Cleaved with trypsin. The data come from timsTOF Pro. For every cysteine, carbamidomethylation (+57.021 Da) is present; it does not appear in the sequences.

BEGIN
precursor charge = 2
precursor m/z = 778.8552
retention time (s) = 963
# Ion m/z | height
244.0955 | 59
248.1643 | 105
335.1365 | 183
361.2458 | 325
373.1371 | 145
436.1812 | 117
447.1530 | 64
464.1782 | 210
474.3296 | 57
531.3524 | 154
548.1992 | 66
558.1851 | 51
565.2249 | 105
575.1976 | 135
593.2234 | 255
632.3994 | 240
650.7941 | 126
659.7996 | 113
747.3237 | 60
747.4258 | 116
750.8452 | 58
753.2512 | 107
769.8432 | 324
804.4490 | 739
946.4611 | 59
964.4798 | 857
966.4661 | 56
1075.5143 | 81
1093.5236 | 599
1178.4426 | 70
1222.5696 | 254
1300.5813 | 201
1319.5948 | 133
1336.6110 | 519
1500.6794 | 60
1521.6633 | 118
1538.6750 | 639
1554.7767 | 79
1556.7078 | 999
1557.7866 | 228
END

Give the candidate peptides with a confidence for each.
GYNEECGDTGILTK
P(correct): 99%

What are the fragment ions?
248.1643 y2
361.2458 y3
474.3296 y4
531.3524 y5
632.3994 y6
747.4258 y7
804.4490 y8
964.4798 y9
1093.5236 y10
1222.5696 y11
1336.6110 y12
335.1365 b3
464.1782 b4
593.2234 b5
753.2512 b6
946.4611 y9-H2O
1075.5143 y10-H2O
1319.5948 y12-NH3
659.7996 y12-H2O 2+
447.1530 b4-NH3
1178.4426 b11-H2O
436.1812 a4
565.2249 a5
769.8432 prec-H2O 2+
244.0955 internal NE
373.1371 internal NEE

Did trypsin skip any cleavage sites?
None were missed.

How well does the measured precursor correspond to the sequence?
A theoretical m/z of 778.8485 puts the error at +8.6 ppm.

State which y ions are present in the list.
y2, y3, y4, y5, y6, y7, y8, y9, y10, y11 and y12.